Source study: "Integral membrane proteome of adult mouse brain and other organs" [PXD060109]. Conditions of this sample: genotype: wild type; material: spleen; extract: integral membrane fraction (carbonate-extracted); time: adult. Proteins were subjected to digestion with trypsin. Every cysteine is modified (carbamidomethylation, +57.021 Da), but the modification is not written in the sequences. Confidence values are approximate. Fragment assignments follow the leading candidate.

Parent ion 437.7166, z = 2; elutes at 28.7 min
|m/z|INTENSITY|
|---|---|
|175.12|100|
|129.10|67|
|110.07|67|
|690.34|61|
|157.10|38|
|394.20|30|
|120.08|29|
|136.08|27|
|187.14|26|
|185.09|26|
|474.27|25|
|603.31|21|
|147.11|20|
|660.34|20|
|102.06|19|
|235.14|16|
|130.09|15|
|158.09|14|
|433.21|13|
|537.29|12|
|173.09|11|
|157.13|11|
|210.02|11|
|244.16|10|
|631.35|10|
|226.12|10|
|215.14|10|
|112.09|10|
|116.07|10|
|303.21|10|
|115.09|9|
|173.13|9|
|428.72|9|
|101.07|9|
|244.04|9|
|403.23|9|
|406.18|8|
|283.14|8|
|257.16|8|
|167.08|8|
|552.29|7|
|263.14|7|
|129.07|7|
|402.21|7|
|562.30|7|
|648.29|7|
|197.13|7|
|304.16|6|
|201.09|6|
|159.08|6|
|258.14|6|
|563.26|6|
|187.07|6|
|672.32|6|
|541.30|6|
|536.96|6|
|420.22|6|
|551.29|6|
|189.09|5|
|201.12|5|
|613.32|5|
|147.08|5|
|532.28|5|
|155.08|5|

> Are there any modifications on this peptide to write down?
Negative.

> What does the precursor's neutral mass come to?
873.419 Da; that is (m/z − 1.00728) times 2.

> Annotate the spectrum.
175.12 (y1+); 403.23 (y3+); 474.27 (y4+); 603.31 (y5+); 690.34 (y6+); 394.20 (y7++); 185.09 (b2+); 158.09 (y1-NH3+); 672.32 (y6-H2O+); 167.08 (b2-H2O+); 157.10 (a2+); 428.72 (prec-H2O++); 102.06 (Imm-E); 112.09 (Imm-R-NH3)

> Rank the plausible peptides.
SPSEAIDR, 99%

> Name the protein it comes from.
Interferon alpha/beta receptor 2 (Ifnar2, O35664), residues 293 to 300.

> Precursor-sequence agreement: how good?
Expected m/z 437.7169; deviation -0.6 ppm.

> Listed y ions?
y1, y3, y4, y5, y6 and y7.